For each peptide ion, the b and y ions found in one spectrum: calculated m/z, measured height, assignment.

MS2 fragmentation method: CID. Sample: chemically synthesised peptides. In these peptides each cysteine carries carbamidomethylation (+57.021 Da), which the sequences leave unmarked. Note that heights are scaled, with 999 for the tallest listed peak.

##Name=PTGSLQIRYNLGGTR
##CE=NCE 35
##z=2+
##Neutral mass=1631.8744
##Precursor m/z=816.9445
256.13/38 <b(3)>
276.17/70 <y(2)>
333.19/68 <y(3)>
343.16/63 <b(4)>
390.21/174 <y(4)>
427.25/94 <b(8)²⁺>
456.25/110 <b(5)>
503.29/225 <y(5)>
525.30/63 <y(9)²⁺>
584.30/999 <b(6)>
589.33/113 <y(10)²⁺>
617.34/358 <y(6)>
622.34/212 <b(11)²⁺>
689.38/230 <y(12)²⁺>
697.39/142 <b(7)>
768.42/253 <y(14)²⁺>
780.40/629 <y(7)>
853.49/281 <b(8)>
936.50/51 <y(8)>
1016.55/142 <b(9)>
1049.59/96 <y(9)>
1130.60/220 <b(10)>
1177.64/46 <y(10)>
1243.68/198 <b(11)>
1290.73/58 <y(11)>
1300.70/154 <b(12)>
1377.76/9 <y(12)>
1458.77/234 <b(14)>

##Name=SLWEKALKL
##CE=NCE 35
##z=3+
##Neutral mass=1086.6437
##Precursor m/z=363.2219
132.10/8 <y(1)>
187.14/2 <y(3)²⁺>
201.12/140 <b(2)>
222.66/3 <y(4)²⁺>
260.20/9 <y(2)>
286.71/16 <y(5)²⁺>
322.67/7 <b(5)²⁺>
351.23/54 <y(6)²⁺>
358.19/2 <b(6)²⁺>
373.28/8 <y(3)>
387.20/10 <b(3)>
414.73/2 <b(7)²⁺>
444.27/999 <y(7)²⁺>
444.32/999 <y(4)>
500.81/55 <y(8)²⁺>
516.25/8 <b(4)>
572.41/4 <y(5)>
701.46/1 <y(6)>
828.46/1 <b(7)>

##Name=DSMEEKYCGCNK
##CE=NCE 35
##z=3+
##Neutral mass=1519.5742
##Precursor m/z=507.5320
147.11/3 <y(1)>
203.07/79 <b(2)>
211.10/8 <y(3)²⁺>
239.61/3 <y(4)²⁺>
261.16/20 <y(2)>
319.62/31 <y(5)²⁺>
334.11/23 <b(3)>
360.65/4 <b(6)²⁺>
401.15/31 <y(6)²⁺>
421.19/9 <y(3)>
442.18/27 <b(7)²⁺>
463.15/52 <b(4)>
465.20/94 <y(7)²⁺>
478.21/96 <y(4)>
522.19/24 <b(8)²⁺>
529.72/248 <y(8)²⁺>
550.70/6 <b(9)²⁺>
592.19/14 <b(5)>
594.24/999 <y(9)²⁺>
638.24/66 <y(5)>
659.76/909 <y(10)²⁺>
687.74/12 <b(11)²⁺>
703.28/17 <y(11)²⁺>
720.29/11 <b(6)>
801.30/9 <y(6)>
883.35/8 <b(7)>
929.40/2 <y(7)>
1043.38/1 <b(8)>
1058.44/1 <y(8)>

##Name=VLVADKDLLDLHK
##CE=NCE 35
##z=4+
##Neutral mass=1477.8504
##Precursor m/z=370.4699
133.09/1 <y(3)³⁺>
142.59/1 <y(2)²⁺>
147.11/8 <y(1)>
171.43/13 <y(4)³⁺>
199.13/124 <y(3)²⁺>
209.13/1 <y(5)³⁺>
213.16/110 <b(2)>
256.64/7 <y(4)²⁺>
284.17/13 <y(2)>
285.16/3 <y(7)³⁺>
312.23/10 <b(3)>
313.19/14 <y(5)²⁺>
313.70/14 <b(6)²⁺>
327.86/22 <y(8)³⁺>
383.27/2 <b(4)>
389.88/51 <y(10)³⁺>
397.26/14 <y(3)>
422.91/999 <y(11)³⁺>
427.24/24 <y(7)²⁺>
427.75/24 <b(8)²⁺>
444.92/4 <b(12)³⁺>
460.60/380 <y(12)³⁺>
484.29/3 <b(9)²⁺>
491.29/11 <y(8)²⁺>
498.29/6 <b(5)>
512.28/55 <y(4)>
541.81/36 <b(10)²⁺>
548.80/71 <y(9)²⁺>
584.32/242 <y(10)²⁺>
598.35/1 <b(11)²⁺>
625.37/10 <y(5)>
626.39/7 <b(6)>
633.86/18 <y(11)²⁺>
690.40/1 <y(12)²⁺>
738.45/1 <y(6)>
741.41/4 <b(7)>
853.48/2 <y(7)>
854.50/4 <b(8)>
981.57/1 <y(8)>
1082.61/1 <b(10)>
1096.60/1 <y(9)>